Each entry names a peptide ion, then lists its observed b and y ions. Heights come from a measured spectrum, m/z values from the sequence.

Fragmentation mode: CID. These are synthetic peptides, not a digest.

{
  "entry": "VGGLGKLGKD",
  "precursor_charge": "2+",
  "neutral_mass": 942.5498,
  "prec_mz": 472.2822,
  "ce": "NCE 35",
  "peak_mz": [157.097, 214.119, 262.140, 309.184, 319.161, 327.203, 365.727, 384.224, 394.237, 405.763, 422.748, 432.245, 512.319, 560.340, 617.362, 625.403, 682.425, 730.446, 787.467, 810.520, 844.489],
  "relInt": [8, 20, 3, 1, 9, 12, 6, 3, 64, 27, 100, 13, 6, 6, 67, 10, 6, 7, 13, 3, 16],
  "label": ["b2+", "b3+", "y2+", "y6++", "y3+", "b4+", "y7++", "b5+", "y8++", "b9++", "y9++", "y4+", "b6+", "y5+", "y6+", "b7+", "b8+", "y7+", "y8+", "b9+", "y9+"]
}

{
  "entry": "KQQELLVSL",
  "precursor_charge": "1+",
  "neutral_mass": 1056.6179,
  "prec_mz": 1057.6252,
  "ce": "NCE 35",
  "peak_mz": [514.262, 627.346, 740.430, 801.472, 839.499, 926.531, 929.530],
  "relInt": [2, 8, 23, 2, 100, 34, 2],
  "label": ["b4+", "b5+", "b6+", "y7+", "b7+", "b8+", "y8+"]
}

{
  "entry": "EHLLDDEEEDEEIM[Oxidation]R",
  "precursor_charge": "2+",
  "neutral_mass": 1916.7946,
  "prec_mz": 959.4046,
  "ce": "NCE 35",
  "peak_mz": [267.109, 322.154, 380.193, 435.238, 493.277, 555.733, 564.281, 608.304, 613.246, 655.756, 693.324, 713.270, 723.331, 742.289, 769.812, 798.831, 808.351, 826.354, 852.373, 872.349, 894.883, 937.393, 981.416, 1066.436, 1110.459, 1195.478, 1225.485, 1310.505, 1354.528, 1425.532, 1483.571, 1538.616, 1596.655, 1651.700, 1743.690],
  "relInt": [2, 9, 39, 15, 13, 1, 28, 18, 1, 1, 50, 2, 25, 2, 3, 1, 41, 19, 61, 2, 31, 53, 15, 50, 17, 57, 25, 69, 16, 100, 15, 69, 7, 50, 6],
  "label": ["b2+", "y2+", "b3+", "y3+", "b4+", "b9++", "y4+", "b5+", "b10++", "y10++", "y5+", "y11++", "b6+", "b12++", "y12++", "b13++", "y6+", "y13++", "b7+", "b14++", "y14++", "y7+", "b8+", "y8+", "b9+", "y9+", "b10+", "y10+", "b11+", "y11+", "b12+", "y12+", "b13+", "y13+", "b14+"]
}

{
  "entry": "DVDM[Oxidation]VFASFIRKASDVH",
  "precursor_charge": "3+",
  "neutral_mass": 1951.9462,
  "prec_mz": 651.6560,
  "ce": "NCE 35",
  "peak_mz": [215.103, 255.145, 330.130, 406.722, 477.165, 528.241, 536.799, 576.233, 580.315, 615.833, 689.367, 713.363, 723.302, 738.902, 748.882, 792.398, 794.339, 812.437, 849.911, 869.933, 881.371, 899.446, 925.521],
  "relInt": [3, 11, 3, 1, 6, 2, 5, 6, 48, 8, 32, 2, 2, 33, 2, 5, 2, 17, 69, 100, 1, 5, 2],
  "label": ["b2+", "y2+", "b3+", "y7++", "b4+", "y5+", "y9++", "b5+", "y10++", "y11++", "y12++", "b12++", "b6+", "y13++", "b13++", "b14++", "b7+", "y7+", "b15++", "y15++", "b8+", "b16++", "y8+"]
}

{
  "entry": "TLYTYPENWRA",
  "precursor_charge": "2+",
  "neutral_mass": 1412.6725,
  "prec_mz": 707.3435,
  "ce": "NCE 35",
  "peak_mz": [215.139, 246.156, 378.202, 432.235, 468.222, 479.250, 546.278, 600.278, 642.313, 662.820, 675.321, 772.374, 935.437, 982.452, 1036.485, 1199.548],
  "relInt": [3, 1, 5, 2, 1, 7, 2, 43, 20, 12, 3, 100, 18, 1, 19, 10],
  "label": ["b2+", "y2+", "b3+", "y3+", "y7++", "b4+", "y4+", "y9++", "b5+", "b10++", "y5+", "y6+", "y7+", "b8+", "y8+", "y9+"]
}

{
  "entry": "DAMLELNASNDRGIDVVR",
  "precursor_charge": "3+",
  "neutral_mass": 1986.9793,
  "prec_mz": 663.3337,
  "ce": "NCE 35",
  "peak_mz": [244.645, 274.187, 318.112, 373.256, 407.748, 431.196, 465.262, 488.283, 522.283, 560.238, 565.799, 601.367, 658.388, 673.323, 694.317, 714.881, 750.859, 779.403, 787.365, 808.373, 814.489, 835.945, 858.403, 901.465, 929.516, 945.435],
  "relInt": [2, 1, 22, 6, 5, 12, 10, 5, 20, 17, 23, 69, 9, 5, 1, 72, 1, 65, 4, 1, 1, 100, 5, 28, 2, 4],
  "label": ["y4++", "y2+", "b3+", "y3+", "y7++", "b4+", "y8++", "y4+", "y9++", "b5+", "y10++", "y5+", "y6+", "b6+", "b13++", "y13++", "b14++", "y14++", "b7+", "b15++", "y7+", "y15++", "b8+", "y16++", "y8+", "b9+"]
}

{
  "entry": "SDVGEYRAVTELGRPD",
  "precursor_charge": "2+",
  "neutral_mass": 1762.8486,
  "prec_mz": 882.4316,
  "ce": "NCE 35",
  "peak_mz": [557.304, 638.836, 767.386, 781.402, 787.394, 807.363, 815.913, 838.916, 957.500, 977.469, 1207.559, 1320.643],
  "relInt": [6, 16, 14, 100, 3, 2, 2, 1, 4, 1, 6, 1],
  "label": ["y5+", "y11++", "b14++", "y14++", "y7+", "b7+", "b15++", "y15++", "y9+", "b9+", "b11+", "b12+"]
}

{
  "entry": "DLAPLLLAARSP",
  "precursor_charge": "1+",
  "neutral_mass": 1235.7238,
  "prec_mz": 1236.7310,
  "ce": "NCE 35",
  "peak_mz": [623.376, 736.460, 807.497, 878.535, 937.583, 1008.620, 1034.636, 1121.668],
  "relInt": [3, 2, 2, 2, 4, 4, 20, 100],
  "label": ["b6+", "b7+", "b8+", "b9+", "y9+", "y10+", "b10+", "b11+"]
}

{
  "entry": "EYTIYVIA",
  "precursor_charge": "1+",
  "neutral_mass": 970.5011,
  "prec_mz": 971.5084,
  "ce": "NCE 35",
  "peak_mz": [394.161, 465.271, 507.245, 670.308, 769.377, 842.466, 882.461],
  "relInt": [2, 2, 3, 11, 86, 2, 100],
  "label": ["b3+", "y4+", "b4+", "b5+", "b6+", "y7+", "b7+"]
}

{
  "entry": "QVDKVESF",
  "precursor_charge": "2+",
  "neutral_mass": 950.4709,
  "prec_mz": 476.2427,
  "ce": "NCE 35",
  "peak_mz": [166.086, 253.118, 382.161, 393.703, 724.351, 786.399],
  "relInt": [75, 100, 12, 25, 38, 12],
  "label": ["y1+", "y2+", "y3+", "b7++", "y6+", "b7+"]
}

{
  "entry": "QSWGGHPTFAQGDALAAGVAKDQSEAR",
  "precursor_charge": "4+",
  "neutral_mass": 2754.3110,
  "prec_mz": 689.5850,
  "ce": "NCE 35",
  "peak_mz": [246.156, 417.209, 452.728, 462.231, 502.262, 530.773, 535.246, 562.952, 566.291, 586.631, 590.289, 599.275, 601.810, 627.786, 635.654, 653.279, 658.352, 669.336, 693.870, 701.687, 705.316, 747.373, 751.384, 766.380, 777.360, 779.895, 785.388, 833.411, 843.924, 847.414, 848.397, 876.908, 879.442, 904.448, 952.977, 1003.517, 1052.027],
  "relInt": [6, 10, 4, 2, 4, 20, 4, 6, 27, 8, 22, 2, 45, 2, 25, 4, 27, 6, 4, 53, 10, 2, 20, 8, 2, 100, 33, 8, 37, 43, 37, 10, 25, 6, 31, 6, 20],
  "label": ["y2+", "y7++", "y8++", "y4+", "y9++", "y10++", "b10++", "y17+++", "y11++", "y18+++", "y5+", "b11++", "y12++", "b12++", "y19+++", "b6+", "y13++", "y20+++", "y14++", "y21+++", "y6+", "y22+++", "y15++", "y23+++", "b15++", "y16++", "y24+++", "y7+", "y17++", "y25+++", "b17++", "b18++", "y18++", "y8+", "y19++", "y9+", "y21++"]
}

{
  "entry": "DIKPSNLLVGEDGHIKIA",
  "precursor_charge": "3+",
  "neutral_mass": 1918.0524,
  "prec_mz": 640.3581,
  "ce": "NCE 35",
  "peak_mz": [203.139, 229.118, 319.703, 331.234, 357.213, 377.216, 384.716, 441.738, 444.318, 454.266, 470.248, 490.792, 519.783, 541.298, 576.325, 581.377, 583.824, 632.867, 655.341, 689.888, 733.404, 738.378, 753.425, 768.425, 781.930, 794.920, 845.978, 858.968, 881.509, 882.468, 915.510, 939.489, 980.578, 1037.599, 1038.558, 1151.642, 1281.668],
  "relInt": [5, 1, 2, 8, 3, 2, 6, 10, 4, 2, 7, 7, 11, 3, 7, 4, 4, 1, 11, 2, 2, 23, 8, 27, 100, 33, 20, 70, 20, 15, 5, 29, 5, 1, 15, 1, 1],
  "label": ["y2+", "b2+", "y6++", "y3+", "b3+", "y7++", "b7++", "y8++", "y4+", "b4+", "y9++", "b9++", "y10++", "b5+", "y11++", "y5+", "b11++", "y12++", "b6+", "y13++", "y14++", "b14++", "y7+", "b7+", "y15++", "b15++", "y16++", "b16++", "b8+", "y8+", "b17++", "y9+", "b9+", "b10+", "y10+", "y11+", "b12+"]
}